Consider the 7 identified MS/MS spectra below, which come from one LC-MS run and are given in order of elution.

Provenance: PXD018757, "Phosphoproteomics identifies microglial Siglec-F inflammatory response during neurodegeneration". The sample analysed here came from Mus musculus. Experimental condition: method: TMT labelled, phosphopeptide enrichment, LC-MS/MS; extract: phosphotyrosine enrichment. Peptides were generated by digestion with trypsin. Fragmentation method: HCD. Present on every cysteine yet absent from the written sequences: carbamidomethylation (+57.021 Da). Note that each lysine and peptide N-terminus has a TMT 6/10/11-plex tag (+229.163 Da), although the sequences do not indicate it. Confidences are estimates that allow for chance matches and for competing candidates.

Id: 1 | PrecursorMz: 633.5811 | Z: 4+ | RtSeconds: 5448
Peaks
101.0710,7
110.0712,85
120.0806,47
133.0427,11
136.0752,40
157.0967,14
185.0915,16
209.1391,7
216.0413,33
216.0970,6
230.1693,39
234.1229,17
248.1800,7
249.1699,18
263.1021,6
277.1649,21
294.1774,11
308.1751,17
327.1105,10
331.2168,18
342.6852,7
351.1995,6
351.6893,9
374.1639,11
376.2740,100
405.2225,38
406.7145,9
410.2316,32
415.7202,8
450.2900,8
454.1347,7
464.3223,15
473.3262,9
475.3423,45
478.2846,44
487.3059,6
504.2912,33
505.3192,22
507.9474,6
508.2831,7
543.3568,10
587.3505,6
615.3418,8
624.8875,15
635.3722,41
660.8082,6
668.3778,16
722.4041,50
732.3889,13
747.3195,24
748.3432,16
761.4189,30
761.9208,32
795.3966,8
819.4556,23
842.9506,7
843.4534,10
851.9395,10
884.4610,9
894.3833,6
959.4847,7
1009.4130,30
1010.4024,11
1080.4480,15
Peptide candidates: {"TFHSQLLRPPDYVY(+79.97)EK": "very likely, 85%", "TFHSQLLRPPDY(+79.97)VYEK": "long shot, 15%"}
Share of listed intensity explained: 50%
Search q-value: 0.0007
Protein match: Transmembrane protein 132B (Tmem132b, F7BAB2)
Order not fixed by the main ion series: L6-D11
Interpreted peaks, taking the likeliest candidate: {"y1": 376.2740, "y2": 505.3192, "y3": 748.3432, "b1": 331.2168, "b2": 478.2846, "b3": 615.3418, "b3++": 308.1751, "b4++": 351.6893, "b5++": 415.7202, "b11++": 761.4189, "b11+++": 507.9474, "b12++": 842.9506, "y2-H2O": 487.3059, "b4-H2O++": 342.6852, "b5-H2O++": 406.7145, "a2": 450.2900, "a3": 587.3505, "Q immonium": 101.0710, "H immonium": 110.0712, "F immonium": 120.0806, "Y immonium": 136.0752, "Y(ph) immonium": 216.0413, "tag ion": 230.1693, "b11+++ 13C": 508.2831, "b11++ 13C": 761.9208, "b12++ 13C": 843.4534}

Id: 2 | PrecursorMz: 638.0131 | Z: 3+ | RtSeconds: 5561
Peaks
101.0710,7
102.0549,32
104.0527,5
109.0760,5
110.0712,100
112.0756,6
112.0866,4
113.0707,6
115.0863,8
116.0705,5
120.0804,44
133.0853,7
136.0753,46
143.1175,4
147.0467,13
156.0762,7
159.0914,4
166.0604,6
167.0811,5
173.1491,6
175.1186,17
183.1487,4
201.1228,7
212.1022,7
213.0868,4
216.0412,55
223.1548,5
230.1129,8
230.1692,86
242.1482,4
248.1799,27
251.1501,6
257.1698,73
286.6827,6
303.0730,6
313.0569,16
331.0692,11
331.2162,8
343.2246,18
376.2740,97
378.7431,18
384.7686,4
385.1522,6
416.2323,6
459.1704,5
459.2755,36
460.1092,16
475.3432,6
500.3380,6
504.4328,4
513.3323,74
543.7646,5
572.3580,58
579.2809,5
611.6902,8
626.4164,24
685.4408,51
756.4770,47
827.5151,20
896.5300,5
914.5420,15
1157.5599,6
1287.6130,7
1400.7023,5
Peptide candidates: {"TQILAASY(+79.97)ELHK": "near certain, 98%"}
Share of listed intensity explained: 75%
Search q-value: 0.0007
Protein match: Spectrin beta chain, non-erythrocytic 1 (Sptbn1, Q62261)
Order not fixed by the main ion series: Y8-E9
Interpreted peaks: {"y1": 376.2740, "y2": 513.3323, "y2++": 257.1698, "y3": 626.4164, "b1": 331.2162, "b2": 459.2755, "b3": 572.3580, "b4": 685.4408, "b5": 756.4770, "b6": 827.5151, "b7": 914.5420, "b7-H2O": 896.5300, "internal AAS-H2O": 212.1022, "internal LH-CO": 223.1548, "internal AAS": 230.1129, "internal QI": 242.1482, "internal LH": 251.1501, "internal SY(+79.97)-CO": 303.0730, "internal SY(+79.97)-H2O": 313.0569, "internal SY(+79.97)": 331.0692, "internal SY(+79.97)E": 460.1092, "Q immonium": 101.0710, "E immonium": 102.0549, "H immonium": 110.0712, "Y immonium": 136.0753, "Y(ph) immonium": 216.0412, "tag ion": 230.1692}

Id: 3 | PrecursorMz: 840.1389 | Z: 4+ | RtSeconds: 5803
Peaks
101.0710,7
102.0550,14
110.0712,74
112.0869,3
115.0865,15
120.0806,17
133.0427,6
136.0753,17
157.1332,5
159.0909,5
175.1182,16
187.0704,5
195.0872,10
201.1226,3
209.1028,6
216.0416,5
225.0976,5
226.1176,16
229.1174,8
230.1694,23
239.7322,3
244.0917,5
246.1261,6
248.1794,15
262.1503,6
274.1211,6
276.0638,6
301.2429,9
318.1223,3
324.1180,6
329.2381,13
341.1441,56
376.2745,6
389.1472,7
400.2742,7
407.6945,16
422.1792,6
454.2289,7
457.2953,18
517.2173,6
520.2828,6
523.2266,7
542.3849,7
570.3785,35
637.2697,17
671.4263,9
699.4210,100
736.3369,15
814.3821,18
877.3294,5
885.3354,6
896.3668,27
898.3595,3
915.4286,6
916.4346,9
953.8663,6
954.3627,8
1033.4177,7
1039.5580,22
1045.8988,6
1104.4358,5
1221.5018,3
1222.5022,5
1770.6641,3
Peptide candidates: {"VAGLEPQDLVEAHGTFY(+79.97)TSHCVNTSCR": "very likely, 85%", "VAGLEPQDLVEAHGT(+79.97)FYTSHCVNTSCR": "long shot, 5%"}
Share of listed intensity explained: 78%
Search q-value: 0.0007
Protein match: NAD-dependent protein deacetylase sirtuin-2 (Sirt2, Q8VDQ8)
Order not fixed by the main ion series: P6-D8, L9-A12, G14-Y17, T18-S19, S25-C26
Interpreted peaks, taking the likeliest candidate: {"y1": 175.1182, "y3": 422.1792, "y4": 523.2266, "y5": 637.2697, "y6": 736.3369, "y7": 896.3668, "y8": 1033.4177, "y8++": 517.2173, "y10": 1221.5018, "y14++": 885.3354, "y15++": 953.8663, "b1": 329.2381, "b2": 400.2742, "b3": 457.2953, "b4": 570.3785, "b5": 699.4210, "b8": 1039.5580, "y2-NH3": 318.1223, "a1": 301.2429, "a4": 542.3849, "a5": 671.4263, "internal HG": 195.0872, "internal DL-CO": 201.1226, "internal AH": 209.1028, "internal SH": 225.0976, "internal PQ": 226.1176, "internal DL": 229.1174, "internal QD": 244.0917, "internal PQD": 341.1441, "internal PQDL": 454.2289, "Q immonium": 101.0710, "E immonium": 102.0550, "H immonium": 110.0712, "R-NH3 immonium": 112.0869, "F immonium": 120.0806, "C(cam) immonium": 133.0427, "Y immonium": 136.0753, "Y(ph) immonium": 216.0416, "tag ion": 230.1694, "y15++ 13C": 954.3627}

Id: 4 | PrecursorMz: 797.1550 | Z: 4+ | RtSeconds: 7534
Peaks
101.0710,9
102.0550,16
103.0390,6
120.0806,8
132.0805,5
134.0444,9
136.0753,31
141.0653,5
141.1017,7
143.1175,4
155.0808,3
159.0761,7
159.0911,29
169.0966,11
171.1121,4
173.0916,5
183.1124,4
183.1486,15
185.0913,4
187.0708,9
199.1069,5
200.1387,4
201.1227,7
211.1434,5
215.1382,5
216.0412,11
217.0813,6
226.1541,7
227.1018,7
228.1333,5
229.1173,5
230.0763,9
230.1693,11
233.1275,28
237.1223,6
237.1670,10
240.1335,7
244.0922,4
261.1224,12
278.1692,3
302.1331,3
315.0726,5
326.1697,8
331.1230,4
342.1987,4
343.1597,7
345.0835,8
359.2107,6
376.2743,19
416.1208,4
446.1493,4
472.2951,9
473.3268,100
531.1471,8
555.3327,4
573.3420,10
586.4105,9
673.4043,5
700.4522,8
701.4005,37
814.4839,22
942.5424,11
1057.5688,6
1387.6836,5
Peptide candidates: {"EITQIQDTNDINDITY(+79.97)ADLNLPK": "very likely, 85%", "EITQIQDTNDINDIT(+79.97)YADLNLPK": "long shot, 10%"}
Share of listed intensity explained: 70%
Order not fixed by the main ion series: T8-D10, I11-L19
Interpreted peaks, taking the likeliest candidate: {"y1": 376.2743, "y2": 473.3268, "y2++": 237.1670, "y3": 586.4105, "y4": 700.4522, "b1": 359.2107, "b2": 472.2951, "b3": 573.3420, "b4": 701.4005, "b5": 814.4839, "b6": 942.5424, "b7": 1057.5688, "b10": 1387.6836, "b3-H2O": 555.3327, "a4": 673.4043, "internal AD-CO": 159.0761, "internal LP-CO": 183.1486, "internal AD": 187.0708, "internal IN-CO": 200.1387, "internal DI-CO": 201.1227, "internal LP": 211.1434, "internal IT": 215.1382, "internal DT": 217.0813, "internal IN": 228.1333, "internal DI": 229.1173, "internal ND": 230.0763, "internal QD": 244.0922, "internal Y(+79.97)A": 315.0726, "internal DTN": 331.1230, "internal NDI": 343.1597, "internal TY(+79.97)": 345.0835, "internal TY(+79.97)A": 416.1208, "internal DTND": 446.1493, "internal TY(+79.97)AD": 531.1471, "Q immonium": 101.0710, "E immonium": 102.0550, "Y immonium": 136.0753, "Y(ph) immonium": 216.0412, "tag ion": 230.1693}

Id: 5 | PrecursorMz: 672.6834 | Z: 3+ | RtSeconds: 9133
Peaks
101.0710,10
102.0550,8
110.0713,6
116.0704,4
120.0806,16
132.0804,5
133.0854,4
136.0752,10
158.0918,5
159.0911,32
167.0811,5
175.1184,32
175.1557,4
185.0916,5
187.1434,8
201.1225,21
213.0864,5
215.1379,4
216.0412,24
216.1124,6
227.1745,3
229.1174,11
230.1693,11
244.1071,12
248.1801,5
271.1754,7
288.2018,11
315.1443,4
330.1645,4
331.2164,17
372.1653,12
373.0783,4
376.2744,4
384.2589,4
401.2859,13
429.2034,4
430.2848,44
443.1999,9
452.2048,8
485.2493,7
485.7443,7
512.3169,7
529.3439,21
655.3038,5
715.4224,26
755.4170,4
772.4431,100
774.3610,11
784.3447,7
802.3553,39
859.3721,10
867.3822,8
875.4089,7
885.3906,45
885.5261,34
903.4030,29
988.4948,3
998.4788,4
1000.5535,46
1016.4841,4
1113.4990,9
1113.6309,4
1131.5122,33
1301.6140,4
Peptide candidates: {"TVY(+79.97)ETLDIGWQLLR": "near certain, 99%"}
Share of listed intensity explained: 88%
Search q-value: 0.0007
Protein match: V-type proton ATPase subunit B, brain isoform (Atp6v1b2, P62814)
Order not fixed by the main ion series: Y3-E4
Interpreted peaks: {"y1": 175.1184, "y2": 288.2018, "y3": 401.2859, "y4": 529.3439, "y5": 715.4224, "y6": 772.4431, "y7": 885.5261, "y8": 1000.5535, "y9": 1113.6309, "b1": 331.2164, "b2": 430.2848, "b4": 802.3553, "b5": 903.4030, "b6": 1016.4841, "b7": 1131.5122, "b9": 1301.6140, "y1-NH3": 158.0918, "y2-NH3": 271.1754, "y3-NH3": 384.2589, "y4-NH3": 512.3169, "y6-NH3": 755.4170, "b3-H2O": 655.3038, "b4-H2O": 784.3447, "b5-H2O": 885.3906, "b6-H2O": 998.4788, "b7-H2O": 1113.4990, "a4": 774.3610, "a5": 875.4089, "a6": 988.4948, "internal TL-CO": 187.1434, "internal LD-CO": 201.1225, "internal TL": 215.1379, "internal GW-CO": 216.1124, "internal LL": 227.1745, "internal LD": 229.1174, "internal GW": 244.1071, "internal WQ": 315.1443, "internal TLD": 330.1645, "internal GWQ": 372.1653, "internal Y(+79.97)E": 373.0783, "internal IGWQ": 485.2493, "Q immonium": 101.0710, "E immonium": 102.0550, "Y immonium": 136.0752, "W immonium": 159.0911, "Y(ph) immonium": 216.0412, "tag ion": 230.1693}

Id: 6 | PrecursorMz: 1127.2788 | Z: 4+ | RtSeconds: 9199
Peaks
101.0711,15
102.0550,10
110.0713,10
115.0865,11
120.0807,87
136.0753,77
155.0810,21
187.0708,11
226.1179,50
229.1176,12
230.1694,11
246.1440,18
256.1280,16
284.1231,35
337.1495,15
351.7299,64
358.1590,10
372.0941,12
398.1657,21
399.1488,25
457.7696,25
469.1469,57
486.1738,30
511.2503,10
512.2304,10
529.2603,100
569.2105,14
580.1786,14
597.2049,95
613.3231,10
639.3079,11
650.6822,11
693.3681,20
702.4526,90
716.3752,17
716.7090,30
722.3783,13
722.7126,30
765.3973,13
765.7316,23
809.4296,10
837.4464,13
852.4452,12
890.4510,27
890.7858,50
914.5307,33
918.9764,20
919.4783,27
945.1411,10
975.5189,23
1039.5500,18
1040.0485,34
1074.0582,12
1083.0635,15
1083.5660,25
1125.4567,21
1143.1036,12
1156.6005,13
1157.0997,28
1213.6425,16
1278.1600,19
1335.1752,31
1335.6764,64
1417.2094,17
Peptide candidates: {"KDPDERPTFEYIQSFLEDYFTATEPQY(+79.97)QPGENL": "very likely, 85%"}
Share of listed intensity explained: 81%
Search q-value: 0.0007
Protein match: Tyrosine-protein kinase Yes (Yes1, Q04736)
Order not fixed by the main ion series: K1-D2, P3-D4, E5-E10, L16-D18, Y19-E24, P25-Q28, P29-E31, N32-L33
Interpreted peaks: {"y2": 246.1440, "y5": 529.2603, "y9": 1125.4567, "b2": 702.4526, "b2++": 351.7299, "b4": 914.5307, "b4++": 457.7696, "b10++": 837.4464, "b11++": 918.9764, "b12++": 975.5189, "b12+++": 650.6822, "b13++": 1039.5500, "b13+++": 693.3681, "b14++": 1083.0635, "b14+++": 722.3783, "b15++": 1156.6005, "b18++": 1335.1752, "b18+++": 890.4510, "y2-NH3": 229.1176, "y3-NH3": 358.1590, "y5-H2O": 511.2503, "y5-NH3": 512.2304, "y6-H2O": 639.3079, "b14-H2O++": 1074.0582, "internal PG": 155.0810, "internal GE": 187.0708, "internal PQ": 226.1179, "internal PGE": 284.1231, "internal QY(+79.97)": 372.0941, "internal PGEN": 398.1657, "internal PQY(+79.97)": 469.1469, "internal PQY(+79.97)Q": 597.2049, "Q immonium": 101.0711, "E immonium": 102.0550, "F immonium": 120.0807, "Y immonium": 136.0753, "tag ion": 230.1694, "b14+++ 13C": 722.7126, "b18+++ 13C": 890.7858, "b11++ 13C": 919.4783, "b13++ 13C": 1040.0485, "b14++ 13C": 1083.5660, "b15++ 13C": 1157.0997, "b18++ 13C": 1335.6764}

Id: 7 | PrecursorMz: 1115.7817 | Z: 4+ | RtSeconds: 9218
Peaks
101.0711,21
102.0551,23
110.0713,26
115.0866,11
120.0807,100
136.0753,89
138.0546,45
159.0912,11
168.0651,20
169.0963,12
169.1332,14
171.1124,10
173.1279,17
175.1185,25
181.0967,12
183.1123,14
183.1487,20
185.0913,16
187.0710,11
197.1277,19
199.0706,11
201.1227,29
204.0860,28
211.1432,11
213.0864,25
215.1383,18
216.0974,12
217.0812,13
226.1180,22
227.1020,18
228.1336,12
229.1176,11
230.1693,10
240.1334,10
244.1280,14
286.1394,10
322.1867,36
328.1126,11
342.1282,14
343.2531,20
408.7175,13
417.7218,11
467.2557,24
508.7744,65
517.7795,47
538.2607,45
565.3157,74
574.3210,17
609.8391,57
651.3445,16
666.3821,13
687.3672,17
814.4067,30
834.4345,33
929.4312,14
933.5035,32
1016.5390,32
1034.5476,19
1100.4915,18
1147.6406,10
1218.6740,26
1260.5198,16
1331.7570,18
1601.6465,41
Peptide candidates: {"LPCSFVTLALLGSYTVQSELGDYDPDECGNDYISEFR": "very likely, 90%"}
Share of listed intensity explained: 61%
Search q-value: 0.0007
Order not fixed by the main ion series: P2-S4, L11-D24, P25-E27, G29-N30
Interpreted peaks: {"y1": 175.1185, "y2": 322.1867, "y3++": 226.1180, "y4": 538.2607, "y5": 651.3445, "y6": 814.4067, "y7": 929.4312, "y9": 1100.4915, "y10": 1260.5198, "y13": 1601.6465, "b1": 343.2531, "b4": 687.3672, "b5": 834.4345, "b6": 933.5035, "b7": 1034.5476, "b8": 1147.6406, "b9": 1218.6740, "b10": 1331.7570, "b7-H2O": 1016.5390, "internal LG": 171.1124, "internal VT-CO": 173.1279, "internal VT-H2O": 183.1123, "internal DP-CO": 185.0913, "internal TL-H2O": 197.1277, "internal SE-H2O": 199.0706, "internal VT": 201.1227, "internal DP": 213.0864, "internal TL": 215.1383, "internal QS": 216.0974, "internal SE": 217.0812, "internal VQ": 228.1336, "internal LGD": 286.1394, "internal DPD": 328.1126, "internal PDE": 342.1282, "Q immonium": 101.0711, "E immonium": 102.0551, "F immonium": 120.0807, "Y immonium": 136.0753, "tag ion": 230.1693}